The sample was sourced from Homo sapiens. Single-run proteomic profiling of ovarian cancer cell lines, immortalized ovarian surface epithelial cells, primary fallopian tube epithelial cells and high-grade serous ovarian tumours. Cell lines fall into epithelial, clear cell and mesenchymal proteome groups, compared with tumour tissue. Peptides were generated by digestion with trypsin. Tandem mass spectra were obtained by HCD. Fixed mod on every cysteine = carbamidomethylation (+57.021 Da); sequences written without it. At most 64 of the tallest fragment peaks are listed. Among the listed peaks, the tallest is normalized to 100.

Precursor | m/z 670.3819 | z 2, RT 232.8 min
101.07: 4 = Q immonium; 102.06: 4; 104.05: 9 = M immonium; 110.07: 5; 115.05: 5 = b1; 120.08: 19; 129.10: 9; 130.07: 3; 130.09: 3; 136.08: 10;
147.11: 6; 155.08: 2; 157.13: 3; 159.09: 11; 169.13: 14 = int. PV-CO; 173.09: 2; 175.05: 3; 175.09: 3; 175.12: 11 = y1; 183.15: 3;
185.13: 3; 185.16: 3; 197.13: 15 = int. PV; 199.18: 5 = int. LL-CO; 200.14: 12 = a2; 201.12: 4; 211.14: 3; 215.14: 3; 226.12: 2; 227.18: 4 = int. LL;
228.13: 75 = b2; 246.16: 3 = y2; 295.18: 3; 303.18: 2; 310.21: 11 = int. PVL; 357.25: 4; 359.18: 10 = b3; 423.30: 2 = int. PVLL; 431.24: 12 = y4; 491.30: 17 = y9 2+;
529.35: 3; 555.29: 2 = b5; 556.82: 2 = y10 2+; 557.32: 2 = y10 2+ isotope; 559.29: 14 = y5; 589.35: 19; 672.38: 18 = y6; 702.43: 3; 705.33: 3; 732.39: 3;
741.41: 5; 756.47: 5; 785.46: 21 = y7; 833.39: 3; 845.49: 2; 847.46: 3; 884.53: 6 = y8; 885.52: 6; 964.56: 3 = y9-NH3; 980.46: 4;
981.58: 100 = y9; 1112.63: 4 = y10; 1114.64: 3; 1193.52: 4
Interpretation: [Carbamyl]-ALMPVLLQGQAR
Match confidence: 0.99
PTMs: carbamylation on the N-terminus
Error: +3.8 ppm
Explained intensity: 68%
From protein: Phosphatidylserine lipase ABHD16A (ABHD16A, O95870)
Species: Homo sapiens